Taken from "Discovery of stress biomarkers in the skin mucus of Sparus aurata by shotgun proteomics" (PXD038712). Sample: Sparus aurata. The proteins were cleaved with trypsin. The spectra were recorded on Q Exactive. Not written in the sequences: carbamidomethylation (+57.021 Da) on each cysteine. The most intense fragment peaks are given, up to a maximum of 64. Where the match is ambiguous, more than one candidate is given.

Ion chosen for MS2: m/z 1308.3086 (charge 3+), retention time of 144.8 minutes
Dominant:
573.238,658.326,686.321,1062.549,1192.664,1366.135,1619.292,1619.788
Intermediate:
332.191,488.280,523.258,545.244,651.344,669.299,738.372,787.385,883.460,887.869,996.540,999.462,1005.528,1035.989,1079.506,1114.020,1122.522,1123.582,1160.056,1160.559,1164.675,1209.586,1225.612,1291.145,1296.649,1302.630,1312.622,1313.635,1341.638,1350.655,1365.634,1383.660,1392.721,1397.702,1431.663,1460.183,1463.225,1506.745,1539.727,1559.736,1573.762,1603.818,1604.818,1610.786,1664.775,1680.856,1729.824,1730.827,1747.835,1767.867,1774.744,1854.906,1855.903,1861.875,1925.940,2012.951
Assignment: YNGTHIPESPLQFYVNHASSPSVTAYGPGLSYGVANK (confidence 0.90)
Modified residues: none
Formula: C178H260N46O55
Error: +2.0 ppm
Matched intensity: 62%
Neutral mass: 3921.904 Da
Peak assignments:
mz,ion
332.191,y3
488.280,y5
523.258,y11-NH3²⁺
545.244,a5
573.238,b5
651.344,y6
658.326,a6
669.299,b6-NH3
686.321,b6
738.372,y7
999.462,b9
1005.528,y10
1062.549,y11
1209.586,b11
1225.612,y12
1296.649,y13
1302.630,parent-NH3³⁺
1397.702,y14
1610.786,y31-NH3²⁺
1619.292,y31²⁺
1619.788,y31²⁺ M+1
1680.856,y17
1729.824,b15-NH3
1730.827,b15-NH3 M+1
1767.867,y18
1854.906,y19
1855.903,y19 M+1
1925.940,y20